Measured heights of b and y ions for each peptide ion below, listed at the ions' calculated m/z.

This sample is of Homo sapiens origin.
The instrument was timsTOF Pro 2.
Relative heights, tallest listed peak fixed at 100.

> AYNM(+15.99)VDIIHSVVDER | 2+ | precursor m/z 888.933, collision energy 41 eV
304.162 / 61 [y2+]
349.151 / 32 [b3+]
419.188 / 27 [y3+]
496.186 / 52 [b4+]
518.257 / 27 [y4+]
595.254 / 25 [b5+]
617.325 / 41 [y5+]
704.357 / 100 [y6+]
710.281 / 28 [b6+]
823.365 / 30 [b7+]
841.416 / 68 [y7+]
936.450 / 19 [b8+]
954.500 / 57 [y8+]
1067.584 / 21 [y9+]
1073.508 / 15 [b9+]
1160.541 / 4 [b10+]
1182.611 / 15 [y10+]
1259.609 / 25 [b11+]
1281.680 / 10 [y11+]
1358.677 / 12 [b12+]
1473.704 / 13 [b13+]

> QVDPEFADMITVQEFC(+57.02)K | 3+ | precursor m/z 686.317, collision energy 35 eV
307.143 / 53 [y2+]
343.161 / 57 [b3+]
454.212 / 80 [y3+]
569.257 / 60 [b5+]
583.254 / 63 [y4+]
711.313 / 76 [y5+]
787.362 / 40 [b7+]
810.381 / 34 [y6+]
857.894 / 100 [y14++]
902.389 / 76 [b8+]
911.429 / 91 [y7+]
1024.513 / 76 [y8+]
1033.430 / 70 [b9+]

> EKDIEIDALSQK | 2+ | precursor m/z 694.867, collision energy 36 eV
373.172 / 86 [b3+]
486.256 / 70 [b4+]
546.325 / 35 [y5+]
615.298 / 73 [b5+]
661.352 / 62 [y6+]
728.383 / 83 [b6+]
774.436 / 65 [y7+]
903.478 / 82 [y8+]
914.447 / 48 [b8+]
1016.562 / 100 [y9+]
1131.589 / 81 [y10+]

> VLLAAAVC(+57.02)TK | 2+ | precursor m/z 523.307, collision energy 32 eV
213.160 / 27 [b2+]
326.244 / 12 [b3+]
397.281 / 18 [b4+]
408.191 / 33 [y3+]
507.260 / 18 [y4+]
539.355 / 6 [b6+]
578.297 / 38 [y5+]
649.334 / 67 [y6+]
720.371 / 100 [y7+]
833.455 / 19 [y8+]
946.539 / 11 [y9+]

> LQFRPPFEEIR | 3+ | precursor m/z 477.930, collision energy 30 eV
288.203 / 40 [y2+]
417.246 / 79 [y3+]
444.235 / 68 [y7++]
522.285 / 83 [y8++]
546.288 / 20 [y4+]
595.819 / 69 [y9++]
659.849 / 62 [y10++]
693.357 / 48 [y5+]
790.409 / 35 [y6+]
887.462 / 100 [y7+]

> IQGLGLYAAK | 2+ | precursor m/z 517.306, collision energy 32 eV
299.171 / 34 [b3+]
452.250 / 39 [y4+]
565.334 / 49 [y5+]
582.361 / 43 [b6+]
622.356 / 50 [y6+]
735.440 / 62 [y7+]
792.461 / 100 [y8+]
920.520 / 40 [y9+]

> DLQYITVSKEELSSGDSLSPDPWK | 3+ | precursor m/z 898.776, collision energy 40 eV
357.177 / 75 [b3+]
430.245 / 57 [y3+]
520.240 / 58 [b4+]
594.780 / 90 [y11++]
633.324 / 74 [b5+]
642.325 / 41 [y5+]
729.357 / 42 [y6+]
734.372 / 52 [b6+]
833.440 / 38 [b7+]
842.441 / 43 [y7+]
929.473 / 55 [y8+]
931.444 / 100 [y17++]
1031.502 / 71 [y19++]
1044.500 / 22 [y9+]
1101.521 / 42 [y10+]
1169.576 / 65 [y21++]
1275.585 / 37 [y12+]
1306.652 / 64 [b11+]

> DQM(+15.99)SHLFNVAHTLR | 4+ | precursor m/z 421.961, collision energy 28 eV
263.658 / 89 [y4++]
288.203 / 55 [y2+]
389.251 / 56 [y3+]
526.310 / 92 [y4+]
535.809 / 77 [y9++]
597.347 / 100 [y5+]
604.338 / 57 [y10++]
696.415 / 35 [y6+]
810.458 / 39 [y7+]
957.526 / 61 [y8+]
1070.611 / 34 [y9+]

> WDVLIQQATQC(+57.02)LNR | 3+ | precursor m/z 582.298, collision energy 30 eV
401.182 / 100 [b3+]
402.246 / 83 [y3+]
514.266 / 36 [b4+]
562.277 / 78 [y4+]
627.350 / 49 [b5+]
690.335 / 22 [y5+]
791.383 / 41 [y6+]
862.420 / 76 [y7+]
1118.537 / 75 [y9+]

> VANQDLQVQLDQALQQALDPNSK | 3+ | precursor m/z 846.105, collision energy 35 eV
445.241 / 56 [y4+]
500.757 / 57 [y9++]
557.299 / 16 [y10++]
560.267 / 71 [y5+]
656.846 / 41 [y12++]
673.352 / 100 [y6+]
744.389 / 72 [y7+]
769.384 / 59 [b7+]
770.902 / 18 [y14++]
868.452 / 26 [b8+]
872.447 / 36 [y8+]
884.465 / 57 [y16++]
996.511 / 53 [b9+]
1000.506 / 12 [y9+]
1109.595 / 46 [b10+]
1184.627 / 34 [y11+]

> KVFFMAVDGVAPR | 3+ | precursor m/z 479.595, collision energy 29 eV
272.172 / 21 [y2+]
343.209 / 74 [y3+]
442.277 / 20 [y4+]
499.299 / 71 [y5+]
522.307 / 39 [b4+]
605.308 / 34 [y11++]
614.326 / 100 [y6+]
653.348 / 39 [b5+]
713.394 / 30 [y7+]
724.385 / 40 [b6+]
784.431 / 20 [y8+]
823.453 / 28 [b7+]
995.502 / 25 [b9+]